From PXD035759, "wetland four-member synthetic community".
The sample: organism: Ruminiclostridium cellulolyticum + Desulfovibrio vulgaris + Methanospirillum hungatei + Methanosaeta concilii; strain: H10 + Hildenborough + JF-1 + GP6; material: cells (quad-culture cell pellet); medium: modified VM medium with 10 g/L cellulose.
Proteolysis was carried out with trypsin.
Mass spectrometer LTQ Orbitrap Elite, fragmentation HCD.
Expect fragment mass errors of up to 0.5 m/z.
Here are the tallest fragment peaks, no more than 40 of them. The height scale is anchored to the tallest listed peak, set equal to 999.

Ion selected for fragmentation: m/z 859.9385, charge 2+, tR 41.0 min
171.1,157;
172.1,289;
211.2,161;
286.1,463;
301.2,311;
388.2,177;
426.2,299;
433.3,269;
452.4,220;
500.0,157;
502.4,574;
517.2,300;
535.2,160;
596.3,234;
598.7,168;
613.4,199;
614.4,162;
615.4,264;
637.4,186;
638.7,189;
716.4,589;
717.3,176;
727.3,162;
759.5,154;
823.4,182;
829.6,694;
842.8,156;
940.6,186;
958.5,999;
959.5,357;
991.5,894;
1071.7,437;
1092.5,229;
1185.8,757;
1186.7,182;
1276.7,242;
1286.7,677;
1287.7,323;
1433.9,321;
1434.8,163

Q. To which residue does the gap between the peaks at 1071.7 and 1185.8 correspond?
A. The gap comes to 114.1. The residue that fits is asparagine (N), residue mass 114.0.

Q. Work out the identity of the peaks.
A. {"y3": 301.2, "y5": 502.4, "y6": 615.4, "y7": 716.4, "y8": 829.6, "y9": 958.5, "y10": 1071.7, "y11": 1185.8, "y12": 1286.7, "y13": 1433.9, "b2": 172.1, "b3": 286.1, "b4": 433.3, "y9-H2O": 940.6, "b5-NH3": 517.2, "a12": 1276.7, "y7 isotope": 717.3, "y9 isotope": 959.5, "y11 isotope": 1186.7, "y12 isotope": 1287.7, "y13 isotope": 1434.8}

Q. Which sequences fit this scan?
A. NGNFTNLELTISNGPK, probability 0.99